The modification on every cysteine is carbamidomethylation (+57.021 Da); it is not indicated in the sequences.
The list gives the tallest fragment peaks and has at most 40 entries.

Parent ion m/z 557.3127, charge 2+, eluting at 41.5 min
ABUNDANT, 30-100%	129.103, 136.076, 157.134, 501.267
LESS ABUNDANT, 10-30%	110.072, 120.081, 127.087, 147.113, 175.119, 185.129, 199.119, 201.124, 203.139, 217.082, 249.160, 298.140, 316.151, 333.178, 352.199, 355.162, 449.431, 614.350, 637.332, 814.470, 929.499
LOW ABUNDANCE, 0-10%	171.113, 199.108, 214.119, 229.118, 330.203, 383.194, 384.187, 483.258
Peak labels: 129.10 = y1-18; 147.11 = y1; 157.13 = a2; 185.13 = b2; 201.12 = internal TV; 217.08 = internal DT; 229.12 = internal LD; 316.15 = y3-17; 333.18 = y3; 355.16 = internal PAGE; 383.19 = b4-18; 483.26 = y5-18; 501.27 = y5; 614.35 = y6; 814.47 = y8; 929.50 = y9
Sequence: ALDTVIPAGEK (99%)
PTMs: none; Molecular formula: C49H84N12O17; Calculated mass: 1112.6077 Da; Precursor error: +2.8 ppm; Bond coverage: 6 of 10; Precursor neutral mass: 1112.611 Da; Peptide ends: one end was not made by the enzyme; Residues whose order the peaks leave open: A1-L2, T4-V5, P7-A8, G9-E10

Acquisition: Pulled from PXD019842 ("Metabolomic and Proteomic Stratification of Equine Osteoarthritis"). The sample is from Equus caballus. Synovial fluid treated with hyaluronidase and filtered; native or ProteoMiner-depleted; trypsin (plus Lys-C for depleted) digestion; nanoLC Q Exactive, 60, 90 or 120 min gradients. Experimental condition: material: synovial fluid; extract: ProteoMiner depleted. Cleavage enzyme: trypsin. Acquisition was done on Q Exactive.